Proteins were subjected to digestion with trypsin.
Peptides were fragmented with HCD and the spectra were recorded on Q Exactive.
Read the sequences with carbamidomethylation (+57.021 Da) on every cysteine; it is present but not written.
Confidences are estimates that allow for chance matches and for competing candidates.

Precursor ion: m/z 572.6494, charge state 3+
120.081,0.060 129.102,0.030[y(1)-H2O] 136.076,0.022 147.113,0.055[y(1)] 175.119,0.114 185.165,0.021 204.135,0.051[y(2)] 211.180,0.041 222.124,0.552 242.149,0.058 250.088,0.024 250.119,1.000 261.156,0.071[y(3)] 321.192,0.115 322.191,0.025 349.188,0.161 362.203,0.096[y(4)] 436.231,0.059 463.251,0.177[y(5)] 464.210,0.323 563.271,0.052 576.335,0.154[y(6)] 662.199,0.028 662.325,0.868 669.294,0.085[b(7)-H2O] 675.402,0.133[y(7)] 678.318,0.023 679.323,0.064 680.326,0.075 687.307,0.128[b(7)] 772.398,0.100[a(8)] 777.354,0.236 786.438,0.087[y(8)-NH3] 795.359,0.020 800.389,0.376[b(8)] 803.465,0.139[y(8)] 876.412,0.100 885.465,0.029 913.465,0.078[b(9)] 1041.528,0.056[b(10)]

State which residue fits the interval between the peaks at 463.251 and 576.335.
Between the peaks lies a gap of 113.084, matching leucine or isoleucine (L/I), for which the residue mass is 113.084.

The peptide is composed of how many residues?
17 residues long.

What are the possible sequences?
* DRPSSGSLIQVITTGGK (confident)

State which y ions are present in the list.
y1, y2, y3, y4, y5, y6, y7 and y8.